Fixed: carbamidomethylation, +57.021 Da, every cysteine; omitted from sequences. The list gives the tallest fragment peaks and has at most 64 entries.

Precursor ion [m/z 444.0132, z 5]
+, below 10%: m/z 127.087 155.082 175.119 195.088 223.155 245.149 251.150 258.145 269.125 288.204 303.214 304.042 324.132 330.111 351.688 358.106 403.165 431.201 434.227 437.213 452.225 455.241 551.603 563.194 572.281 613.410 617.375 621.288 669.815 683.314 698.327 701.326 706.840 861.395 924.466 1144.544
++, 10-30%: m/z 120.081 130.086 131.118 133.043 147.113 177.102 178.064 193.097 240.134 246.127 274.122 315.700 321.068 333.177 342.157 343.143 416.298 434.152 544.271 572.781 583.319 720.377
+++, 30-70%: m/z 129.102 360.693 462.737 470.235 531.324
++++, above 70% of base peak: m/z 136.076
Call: LCCLEKGPNGYGFHLHGEK
Probability correct: 99%
Modified residues: only the fixed ones
Chemical formula: C97H146N28O28S2
Calculated monoisotopic mass: 2215.0303 Da
Mass error: -0.3 ppm
Organism: Homo sapiens
Order not shown by the fragments: L1-C2, L4-K6, P8-N9, G17-E18
Fragment ions: 120.081 immonium F; 127.087 int(GP-CO); 129.102 y1-H2O; 130.086 y1-NH3; 133.043 immonium C(cam); 136.076 immonium Y; 147.113 y1; 155.082 int(GP); 195.088 int(HG); 223.155 int(HL-CO); 246.127 a2; 251.150 int(HL); 258.145 y2-H2O; 269.125 int(GPN); 274.122 b2; 321.068 int(CC); 324.132 int(HGE); 333.177 y3; 342.157 int(GFH); 351.688 y6-H2O 2+; 360.693 y6 2+; 403.165 int(CLE); 431.201 b7 2+; 434.152 b3; 434.227 y7 2+; 437.213 int(LHGE); 452.225 y4-H2O; 455.241 int(GFHL); 462.737 y8 2+; 470.235 y4; 544.271 y9 2+; 563.194 int(CCLE); 572.781 y10 2+; 583.319 y5; 621.288 y11-NH3 2+; 669.815 y12-NH3 2+; 698.327 y13-NH3 2+; 706.840 y13 2+; 720.377 y6; 861.395 b7; 924.466 y8; 1144.544 y10

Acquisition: Species sampled: Homo sapiens. Conditions of this sample: clinical group: histologically normal; time: adult; material: natural killer cells; extract: basic reversed-phase peptide fractionation; method: basic reversed-phase fractionation, LTQ Orbitrap Elite; fraction: 02. For digestion, trypsin was used. Fragmentation: HCD.